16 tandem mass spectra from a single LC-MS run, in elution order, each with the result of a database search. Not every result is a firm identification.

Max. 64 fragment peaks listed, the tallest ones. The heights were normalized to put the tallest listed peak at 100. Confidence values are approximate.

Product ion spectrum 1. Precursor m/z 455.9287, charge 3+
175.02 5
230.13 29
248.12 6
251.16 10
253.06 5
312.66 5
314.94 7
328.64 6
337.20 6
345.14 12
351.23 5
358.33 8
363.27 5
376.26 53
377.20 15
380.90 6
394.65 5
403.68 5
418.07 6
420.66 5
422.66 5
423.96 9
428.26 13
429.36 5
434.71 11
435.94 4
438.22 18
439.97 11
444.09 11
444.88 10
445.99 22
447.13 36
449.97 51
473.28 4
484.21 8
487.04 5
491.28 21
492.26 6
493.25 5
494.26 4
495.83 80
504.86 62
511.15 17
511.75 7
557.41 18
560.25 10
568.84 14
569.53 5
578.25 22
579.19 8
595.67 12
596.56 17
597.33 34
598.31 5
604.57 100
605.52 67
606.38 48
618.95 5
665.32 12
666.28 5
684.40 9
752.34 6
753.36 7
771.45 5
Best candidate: (tmt)-DRLSSSDK(tmt), 99%
Identified fragments: y(1) 376.26, y(2) 491.28, y(3) 578.25, y(4) 665.32, y(5) 752.34, y(7)++ 511.15, b(1) 345.14, b(2)++ 251.16, b(4)++ 351.23, b(5)++ 394.65, b(6)++ 438.22, b(7)++ 495.83, y(3)-H2O 560.25, b(2)-NH3 484.21, b(3)-NH3 597.33, b(4)-NH3 684.40, p-H2O+++ 449.97, y(1) 13C 377.20, y(2) 13C 492.26, y(3) 13C 579.19, b(3)-NH3 13C 598.31, y(4) 13C 666.28

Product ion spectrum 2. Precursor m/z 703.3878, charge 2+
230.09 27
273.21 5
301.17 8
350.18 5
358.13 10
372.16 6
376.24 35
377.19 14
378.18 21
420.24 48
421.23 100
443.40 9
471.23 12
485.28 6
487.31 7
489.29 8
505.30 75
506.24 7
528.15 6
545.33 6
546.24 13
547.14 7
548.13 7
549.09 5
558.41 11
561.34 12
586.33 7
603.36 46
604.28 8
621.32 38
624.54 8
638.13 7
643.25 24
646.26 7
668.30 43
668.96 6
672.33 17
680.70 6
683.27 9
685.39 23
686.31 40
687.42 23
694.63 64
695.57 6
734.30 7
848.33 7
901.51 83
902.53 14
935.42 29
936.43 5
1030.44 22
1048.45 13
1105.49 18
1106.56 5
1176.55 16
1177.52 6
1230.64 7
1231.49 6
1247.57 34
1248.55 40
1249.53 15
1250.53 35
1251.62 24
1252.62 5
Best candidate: (tmt)-AGLSNNDEK(tmt), 99%
Identified fragments: y(1) 376.24, y(2) 505.30, y(4) 734.30, y(5) 848.33, y(6) 935.42, y(7) 1048.45, y(8) 1105.49, b(1) 301.17, b(2) 358.13, b(3) 471.23, b(4) 558.41, b(5) 672.33, b(7) 901.51, b(8) 1030.44, y(2)-H2O 487.31, a(1) 273.21, a(3) 443.40, p-H2O++ 694.63, y(2) 13C 506.24, b(7) 13C 902.53, y(6) 13C 936.43, y(8) 13C 1106.56

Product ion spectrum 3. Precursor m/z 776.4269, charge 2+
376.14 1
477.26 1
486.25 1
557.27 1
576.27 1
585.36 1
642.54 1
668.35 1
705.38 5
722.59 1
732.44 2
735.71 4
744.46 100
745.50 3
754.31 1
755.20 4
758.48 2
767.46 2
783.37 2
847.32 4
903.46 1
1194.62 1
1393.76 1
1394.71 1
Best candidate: (tmt)-QQVM(ox)DEVTK(tmt), 90%
Identified fragments: y(2) 477.26, y(4) 705.38, b(2) 486.25, b(5) 847.32, a(3) 557.27

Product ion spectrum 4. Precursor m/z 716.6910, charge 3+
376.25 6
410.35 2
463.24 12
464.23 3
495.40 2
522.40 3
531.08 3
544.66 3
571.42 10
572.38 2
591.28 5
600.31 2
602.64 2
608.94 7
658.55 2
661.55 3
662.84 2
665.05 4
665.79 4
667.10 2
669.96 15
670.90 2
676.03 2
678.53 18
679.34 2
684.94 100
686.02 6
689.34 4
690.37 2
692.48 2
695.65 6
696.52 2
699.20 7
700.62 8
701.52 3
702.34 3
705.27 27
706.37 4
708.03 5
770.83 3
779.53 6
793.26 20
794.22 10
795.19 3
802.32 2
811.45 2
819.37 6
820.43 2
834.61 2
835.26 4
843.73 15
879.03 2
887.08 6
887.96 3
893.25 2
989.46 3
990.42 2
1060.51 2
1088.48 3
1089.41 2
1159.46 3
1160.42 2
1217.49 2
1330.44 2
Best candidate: (tmt)-GEC(cam)GC(cam)PPTAGLNNQSK(tmt), 99%
Identified fragments: y(1) 376.25, y(2) 463.24, y(3) 591.28, y(4) 705.27, y(5) 819.37, y(7) 989.46, y(8) 1060.51, y(11)++ 678.53, b(5) 793.26, b(8) 1088.48, b(8)++ 544.66, b(9) 1159.46, b(14)++ 843.73, y(5)-NH3 802.32, y(11)-NH3++ 669.96, b(9)-H2O++ 571.42, y(2) 13C 464.23, y(4) 13C 706.37, b(5) 13C 794.22, y(5) 13C 820.43, y(7) 13C 990.42, b(8) 13C 1089.41, b(9) 13C 1160.42

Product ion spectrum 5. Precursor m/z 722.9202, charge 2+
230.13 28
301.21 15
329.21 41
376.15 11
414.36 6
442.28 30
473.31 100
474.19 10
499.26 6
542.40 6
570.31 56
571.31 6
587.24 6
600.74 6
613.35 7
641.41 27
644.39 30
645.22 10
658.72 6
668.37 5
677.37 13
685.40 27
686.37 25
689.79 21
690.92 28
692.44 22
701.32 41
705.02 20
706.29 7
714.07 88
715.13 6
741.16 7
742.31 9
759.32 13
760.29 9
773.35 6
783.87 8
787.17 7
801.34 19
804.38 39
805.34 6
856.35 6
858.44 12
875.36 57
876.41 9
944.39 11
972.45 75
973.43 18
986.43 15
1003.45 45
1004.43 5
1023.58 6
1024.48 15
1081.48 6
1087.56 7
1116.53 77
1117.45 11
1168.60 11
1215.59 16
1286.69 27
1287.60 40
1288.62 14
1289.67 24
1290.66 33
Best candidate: (tmt)-VIQAC(cam)GNPK(tmt), 99%
Identified fragments: y(1) 376.15, y(2) 473.31, y(3) 587.24, y(4) 644.39, y(5) 804.38, y(6) 875.36, y(7) 1003.45, y(8) 1116.53, b(1) 329.21, b(2) 442.28, b(3) 570.31, b(4) 641.41, b(5) 801.34, b(6) 858.44, b(7) 972.45, y(7)-NH3 986.43, a(1) 301.21, a(2) 414.36, a(3) 542.40, a(4) 613.35, a(5) 773.35, p-H2O++ 714.07, y(2) 13C 474.19, b(3) 13C 571.31, y(4) 13C 645.22, y(5) 13C 805.34, y(6) 13C 876.41, b(7) 13C 973.43, y(7) 13C 1004.43, y(8) 13C 1117.45

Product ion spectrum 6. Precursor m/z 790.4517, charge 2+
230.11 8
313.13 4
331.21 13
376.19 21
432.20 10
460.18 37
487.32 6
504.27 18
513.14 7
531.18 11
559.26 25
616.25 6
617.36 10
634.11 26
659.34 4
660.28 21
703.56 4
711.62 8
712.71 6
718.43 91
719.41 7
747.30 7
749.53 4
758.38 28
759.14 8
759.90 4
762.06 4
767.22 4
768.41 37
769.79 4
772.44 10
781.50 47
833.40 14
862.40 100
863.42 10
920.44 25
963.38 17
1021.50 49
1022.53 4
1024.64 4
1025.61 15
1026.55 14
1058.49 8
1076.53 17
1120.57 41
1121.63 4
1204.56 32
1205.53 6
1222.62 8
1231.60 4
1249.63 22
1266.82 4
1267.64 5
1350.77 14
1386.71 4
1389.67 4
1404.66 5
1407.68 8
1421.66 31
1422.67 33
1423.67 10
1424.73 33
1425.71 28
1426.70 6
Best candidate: (tmt)-TEVTSDTLQK(tmt), 99%
Identified fragments: y(1) 376.19, y(2) 504.27, y(3) 617.36, y(4) 718.43, y(5) 833.40, y(6) 920.44, y(7) 1021.50, y(8) 1120.57, y(9) 1249.63, b(1) 331.21, b(2) 460.18, b(3) 559.26, b(4) 660.28, b(5) 747.30, b(6) 862.40, b(7) 963.38, b(8) 1076.53, b(9) 1204.56, y(2)-NH3 487.32, y(9)-H2O 1231.60, y(9)-H2O++ 616.25, b(8)-H2O 1058.49, a(2) 432.20, a(3) 531.18, p-H2O++ 781.50, b(6) 13C 863.42, y(7) 13C 1022.53, y(8) 13C 1121.63, b(9) 13C 1205.53

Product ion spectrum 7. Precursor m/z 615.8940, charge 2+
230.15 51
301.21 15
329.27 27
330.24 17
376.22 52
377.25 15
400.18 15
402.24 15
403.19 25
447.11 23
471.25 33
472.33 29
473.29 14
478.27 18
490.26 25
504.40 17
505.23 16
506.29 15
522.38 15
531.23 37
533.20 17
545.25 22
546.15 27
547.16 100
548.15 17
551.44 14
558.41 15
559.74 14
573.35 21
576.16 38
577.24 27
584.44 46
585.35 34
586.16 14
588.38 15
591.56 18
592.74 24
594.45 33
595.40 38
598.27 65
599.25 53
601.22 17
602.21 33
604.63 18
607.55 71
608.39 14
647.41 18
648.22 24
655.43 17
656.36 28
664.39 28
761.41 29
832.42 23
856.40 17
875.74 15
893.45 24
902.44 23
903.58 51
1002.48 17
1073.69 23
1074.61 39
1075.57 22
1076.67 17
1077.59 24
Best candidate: (tmt)-VAALAAEK(tmt), 99%
Identified fragments: y(1) 376.22, y(3) 576.16, y(4) 647.41, y(7) 902.44, b(1) 329.27, b(2) 400.18, b(3) 471.25, b(4) 584.44, b(5) 655.43, a(1) 301.21, y(1) 13C 377.25

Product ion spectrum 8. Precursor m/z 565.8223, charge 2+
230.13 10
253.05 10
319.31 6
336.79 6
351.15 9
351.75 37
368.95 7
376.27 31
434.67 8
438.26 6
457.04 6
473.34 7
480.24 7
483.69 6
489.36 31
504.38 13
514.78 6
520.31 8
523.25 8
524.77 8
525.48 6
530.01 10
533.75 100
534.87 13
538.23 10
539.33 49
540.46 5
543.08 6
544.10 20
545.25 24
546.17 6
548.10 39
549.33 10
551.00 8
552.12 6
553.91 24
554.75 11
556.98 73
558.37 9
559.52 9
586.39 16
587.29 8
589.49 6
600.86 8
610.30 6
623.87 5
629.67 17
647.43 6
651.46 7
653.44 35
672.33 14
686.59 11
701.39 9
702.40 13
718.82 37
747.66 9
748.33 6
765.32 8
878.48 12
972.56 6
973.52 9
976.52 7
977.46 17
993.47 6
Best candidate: (tmt)-SVELGPGSR, 55%; else something else, 45%
Identified fragments: y(3) 319.31, y(5) 473.34, y(6) 586.39, b(3) 545.25, p-H2O++ 556.98, b(3) 13C 546.17, y(6) 13C 587.29

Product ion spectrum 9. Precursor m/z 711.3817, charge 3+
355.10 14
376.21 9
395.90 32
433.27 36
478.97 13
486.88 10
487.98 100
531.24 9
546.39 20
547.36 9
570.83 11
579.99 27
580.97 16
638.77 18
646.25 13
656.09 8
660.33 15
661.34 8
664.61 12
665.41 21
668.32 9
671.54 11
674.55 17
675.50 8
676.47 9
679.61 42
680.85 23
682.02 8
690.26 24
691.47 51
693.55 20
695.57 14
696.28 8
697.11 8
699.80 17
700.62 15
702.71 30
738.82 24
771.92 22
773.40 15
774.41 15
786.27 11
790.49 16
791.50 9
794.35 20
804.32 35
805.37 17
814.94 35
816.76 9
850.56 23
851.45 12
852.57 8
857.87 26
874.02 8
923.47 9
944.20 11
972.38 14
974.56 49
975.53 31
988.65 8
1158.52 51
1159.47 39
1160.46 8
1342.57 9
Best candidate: (tmt)-TEAEGSPAGEPSPFLGK(tmt), 99%
Identified fragments: y(1) 376.21, y(2) 433.27, y(3) 546.39, y(4) 693.55, y(5) 790.49, y(5)++ 395.90, y(7) 974.56, y(7)++ 487.98, b(3) 531.24, b(4) 660.33, b(6) 804.32, b(8) 972.38, b(8)++ 486.88, b(10) 1158.52, b(10)++ 579.99, b(12) 1342.57, b(14)++ 794.35, b(15)++ 850.56, y(11)-H2O++ 656.09, b(6)-H2O 786.27, b(10)-H2O++ 570.83, y(3) 13C 547.36, b(4) 13C 661.34, y(5) 13C 791.50, b(6) 13C 805.37, y(7) 13C 975.53, b(10) 13C 1159.47

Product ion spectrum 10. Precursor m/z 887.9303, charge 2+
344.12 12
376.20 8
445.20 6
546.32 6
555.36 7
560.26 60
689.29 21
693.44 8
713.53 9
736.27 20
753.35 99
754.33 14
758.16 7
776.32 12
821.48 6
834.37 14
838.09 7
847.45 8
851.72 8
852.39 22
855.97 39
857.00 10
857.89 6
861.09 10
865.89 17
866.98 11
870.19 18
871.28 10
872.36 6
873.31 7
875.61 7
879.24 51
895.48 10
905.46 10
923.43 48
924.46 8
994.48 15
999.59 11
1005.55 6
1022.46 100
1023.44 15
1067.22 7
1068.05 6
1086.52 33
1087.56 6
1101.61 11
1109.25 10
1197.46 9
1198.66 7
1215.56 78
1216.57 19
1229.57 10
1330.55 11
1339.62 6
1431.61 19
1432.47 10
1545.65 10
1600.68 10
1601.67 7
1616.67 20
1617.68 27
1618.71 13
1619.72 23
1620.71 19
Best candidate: (tmt)-NTDESFVPGYNFR, 99%
Identified fragments: y(6) 753.35, y(7) 852.39, y(8) 999.59, y(9) 1086.52, y(10) 1215.56, y(11) 1330.55, y(12) 1431.61, b(1) 344.12, b(2) 445.20, b(3) 560.26, b(4) 689.29, b(5) 776.32, b(6) 923.43, b(7) 1022.46, b(10) 1339.62, b(12) 1600.68, y(6)-NH3 736.27, y(7)-H2O 834.37, y(10)-H2O 1197.46, b(6)-H2O 905.46, b(7)-NH3 1005.55, a(7) 994.48, p-H2O++ 879.24, y(6) 13C 754.33, b(6) 13C 924.46, b(7) 13C 1023.44, y(9) 13C 1087.56, y(10) 13C 1216.57, y(12) 13C 1432.47, b(12) 13C 1601.67

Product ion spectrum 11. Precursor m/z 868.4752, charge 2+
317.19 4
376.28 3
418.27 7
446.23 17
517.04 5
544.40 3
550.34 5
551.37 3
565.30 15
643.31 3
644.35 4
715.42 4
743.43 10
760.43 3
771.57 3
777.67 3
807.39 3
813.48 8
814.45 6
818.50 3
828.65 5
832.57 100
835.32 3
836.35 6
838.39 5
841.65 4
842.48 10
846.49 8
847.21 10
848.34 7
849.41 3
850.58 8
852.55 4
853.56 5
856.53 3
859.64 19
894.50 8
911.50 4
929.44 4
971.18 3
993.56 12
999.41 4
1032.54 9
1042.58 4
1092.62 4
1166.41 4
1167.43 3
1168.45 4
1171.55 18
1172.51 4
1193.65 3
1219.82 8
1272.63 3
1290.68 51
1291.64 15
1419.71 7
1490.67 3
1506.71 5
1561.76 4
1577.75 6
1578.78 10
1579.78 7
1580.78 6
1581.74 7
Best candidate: (tmt)-SEPTVVSLEYGVAR, 99%
Identified fragments: y(5) 565.30, y(7) 807.39, y(8) 894.50, y(9) 993.56, y(10) 1092.62, y(11) 1193.65, y(12) 1290.68, y(13) 1419.71, b(1) 317.19, b(2) 446.23, b(4) 644.35, b(5) 743.43, b(6) 842.48, b(7) 929.44, b(8) 1042.58, b(9) 1171.55, b(12) 1490.67, b(13) 1561.76, y(12)-H2O 1272.63, b(7)-H2O 911.50, a(2) 418.27, a(5) 715.42, p-H2O++ 859.64, b(9) 13C 1172.51, y(12) 13C 1291.64

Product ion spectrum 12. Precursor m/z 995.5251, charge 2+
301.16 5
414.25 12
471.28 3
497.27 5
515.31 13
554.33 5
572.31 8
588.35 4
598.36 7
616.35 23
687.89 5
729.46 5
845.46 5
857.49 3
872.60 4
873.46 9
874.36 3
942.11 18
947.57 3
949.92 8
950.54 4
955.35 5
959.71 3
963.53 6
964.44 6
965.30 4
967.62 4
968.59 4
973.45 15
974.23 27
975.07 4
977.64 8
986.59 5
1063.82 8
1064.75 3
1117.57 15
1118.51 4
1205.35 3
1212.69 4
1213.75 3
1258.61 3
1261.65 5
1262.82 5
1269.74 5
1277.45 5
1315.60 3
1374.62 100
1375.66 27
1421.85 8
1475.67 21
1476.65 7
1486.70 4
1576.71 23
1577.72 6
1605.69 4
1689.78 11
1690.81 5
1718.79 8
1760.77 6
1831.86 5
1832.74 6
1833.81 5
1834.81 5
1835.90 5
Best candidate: (tmt)-ALTTPC(cam)PYQLC(cam)ALPR, 99%
Identified fragments: y(6) 729.46, y(7) 857.49, y(9) 1117.57, y(10) 1277.45, y(11) 1374.62, y(11)++ 687.89, y(12) 1475.67, y(13) 1576.71, y(14) 1689.78, b(1) 301.16, b(2) 414.25, b(3) 515.31, b(6) 873.46, b(9) 1261.65, b(12) 1605.69, b(13) 1718.79, b(3)-H2O 497.27, a(4) 588.35, b(4) or y(5) 616.35, p-H2O++ 986.59, b(6) 13C 874.36, y(9) 13C 1118.51, b(9) 13C 1262.82, y(11) 13C 1375.66, y(12) 13C 1476.65

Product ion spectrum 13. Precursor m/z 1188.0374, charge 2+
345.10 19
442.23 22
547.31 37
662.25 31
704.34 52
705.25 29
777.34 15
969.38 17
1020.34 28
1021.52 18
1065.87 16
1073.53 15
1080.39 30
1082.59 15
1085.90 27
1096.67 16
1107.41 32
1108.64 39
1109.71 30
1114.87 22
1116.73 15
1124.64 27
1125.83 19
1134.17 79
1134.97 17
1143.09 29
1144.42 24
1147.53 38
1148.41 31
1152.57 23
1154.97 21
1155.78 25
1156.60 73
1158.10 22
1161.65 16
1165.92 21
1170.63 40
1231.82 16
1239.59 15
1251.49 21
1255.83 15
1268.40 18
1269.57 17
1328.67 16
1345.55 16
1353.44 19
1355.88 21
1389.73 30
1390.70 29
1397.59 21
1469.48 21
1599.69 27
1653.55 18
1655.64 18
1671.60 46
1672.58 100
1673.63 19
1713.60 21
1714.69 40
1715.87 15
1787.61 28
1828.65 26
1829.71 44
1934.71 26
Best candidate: (tmt)-LVFDNC(cam)ETFNEDDSDIGR, 99%
Identified fragments: y(3) 345.10, y(5) 547.31, y(6) 662.25, y(7) 777.34, y(9) 1020.34, y(11) 1268.40, y(12) 1397.59, y(14) 1671.60, b(2) 442.23, b(4) 704.34, b(7) 1107.41, b(12) 1713.60, b(13) 1828.65, y(11)-NH3 1251.49, y(14)-H2O 1653.55, b(4) 13C 705.25, y(9) 13C 1021.52, y(11) 13C 1269.57

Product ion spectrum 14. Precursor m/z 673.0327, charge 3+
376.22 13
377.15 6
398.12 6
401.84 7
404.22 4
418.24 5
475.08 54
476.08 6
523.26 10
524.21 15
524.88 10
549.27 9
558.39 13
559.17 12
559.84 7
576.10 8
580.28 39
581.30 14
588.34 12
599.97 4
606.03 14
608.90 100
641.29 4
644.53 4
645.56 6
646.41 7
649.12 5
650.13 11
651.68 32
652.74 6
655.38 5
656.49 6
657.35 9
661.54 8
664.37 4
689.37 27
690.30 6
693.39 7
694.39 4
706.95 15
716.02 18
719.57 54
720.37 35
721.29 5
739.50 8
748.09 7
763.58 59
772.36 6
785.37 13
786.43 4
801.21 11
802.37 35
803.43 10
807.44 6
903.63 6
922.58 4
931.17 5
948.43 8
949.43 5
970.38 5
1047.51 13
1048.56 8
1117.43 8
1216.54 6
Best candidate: (tmt)-NDNLVYVYNLGM(ox)K(tmt), 90%
Identified fragments: y(1) 376.22, y(2) 523.26, y(3) 580.28, y(4) 693.39, y(5) 807.44, y(5)++ 404.22, y(6) 970.38, b(5) 785.37, b(6) 948.43, b(6)++ 475.08, b(7) 1047.51, b(7)++ 524.21, b(8)++ 606.03, b(10)++ 719.57, b(11)++ 748.09, y(3) 13C 581.30, y(4) 13C 694.39, b(5) 13C 786.43, b(6) 13C 949.43, b(7) 13C 1048.56

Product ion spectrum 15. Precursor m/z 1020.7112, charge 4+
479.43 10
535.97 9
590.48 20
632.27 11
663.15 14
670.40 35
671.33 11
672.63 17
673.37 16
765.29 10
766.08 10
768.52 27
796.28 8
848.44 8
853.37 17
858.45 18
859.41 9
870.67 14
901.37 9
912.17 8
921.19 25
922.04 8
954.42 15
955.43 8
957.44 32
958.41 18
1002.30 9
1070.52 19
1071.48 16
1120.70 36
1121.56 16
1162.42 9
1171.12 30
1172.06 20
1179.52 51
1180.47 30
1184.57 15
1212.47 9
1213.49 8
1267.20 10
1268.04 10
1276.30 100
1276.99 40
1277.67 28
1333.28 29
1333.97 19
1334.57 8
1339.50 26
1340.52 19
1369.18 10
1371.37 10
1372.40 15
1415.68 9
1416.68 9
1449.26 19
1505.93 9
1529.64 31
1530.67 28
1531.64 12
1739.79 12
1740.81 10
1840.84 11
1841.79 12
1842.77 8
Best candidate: (tmt)-IEC(cam)PEVLNC(cam)ANPITPTGEC(cam)C(cam)PVC(cam)PQTGGGDTSFGR, 99%
Identified fragments: y(8) 796.28, y(9) 853.37, y(10) 954.42, y(12) 1179.52, y(12)++ 590.48, y(13) 1339.50, y(13)++ 670.40, y(15)++ 768.52, y(16)++ 848.44, y(21)++ 1120.70, y(22)++ 1171.12, y(24)++ 1276.30, y(25)++ 1333.28, y(28)++ 1505.93, b(3) 632.27, b(5) 858.45, b(6) 957.44, b(7) 1070.52, b(8) 1184.57, b(10) 1415.68, b(11) 1529.64, b(13) 1739.79, b(14) 1840.84, b(22)++ 1371.37, y(24)-H2O++ 1267.20, b(5) 13C 859.41, y(10) 13C 955.43, b(6) 13C 958.41, b(7) 13C 1071.48, y(12) 13C 1180.47, y(13) 13C 1340.52, b(10) 13C 1416.68, b(11) 13C 1530.67, b(13) 13C 1740.81, b(14) 13C 1841.79

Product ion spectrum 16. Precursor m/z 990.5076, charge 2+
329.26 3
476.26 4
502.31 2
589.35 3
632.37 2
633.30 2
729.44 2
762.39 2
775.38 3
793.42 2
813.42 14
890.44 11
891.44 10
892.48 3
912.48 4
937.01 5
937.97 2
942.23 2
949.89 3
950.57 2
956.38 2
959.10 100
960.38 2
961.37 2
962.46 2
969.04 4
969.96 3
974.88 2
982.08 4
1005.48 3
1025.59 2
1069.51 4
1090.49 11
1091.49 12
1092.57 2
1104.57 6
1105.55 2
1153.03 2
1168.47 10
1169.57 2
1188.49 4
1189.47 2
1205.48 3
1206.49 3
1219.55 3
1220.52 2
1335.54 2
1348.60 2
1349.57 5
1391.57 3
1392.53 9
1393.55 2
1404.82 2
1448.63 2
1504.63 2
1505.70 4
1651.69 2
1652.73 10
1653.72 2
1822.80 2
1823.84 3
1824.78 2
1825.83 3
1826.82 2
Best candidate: (tmt)-VFLGEDAEEEVGTLSR, 90%
Identified fragments: y(6) 632.37, y(11) 1205.48, y(13) 1391.57, y(15) 1651.69, b(1) 329.26, b(3) 589.35, b(5) 775.38, b(7) 961.37, b(9) 1219.55, b(10) 1348.60, y(11)-NH3 1188.49, y(8) or b(6) 890.44, y(10) or b(8) 1090.49, y(11)-NH3 13C 1189.47, b(9) 13C 1220.52

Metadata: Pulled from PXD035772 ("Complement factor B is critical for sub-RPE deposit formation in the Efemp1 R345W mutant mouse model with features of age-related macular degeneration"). Organism(s): Mus musculus. Enzyme used for proteolysis: trypsin. These are CID spectra acquired on Orbitrap Fusion Lumos. Expect fragment mass errors of up to 0.5 m/z.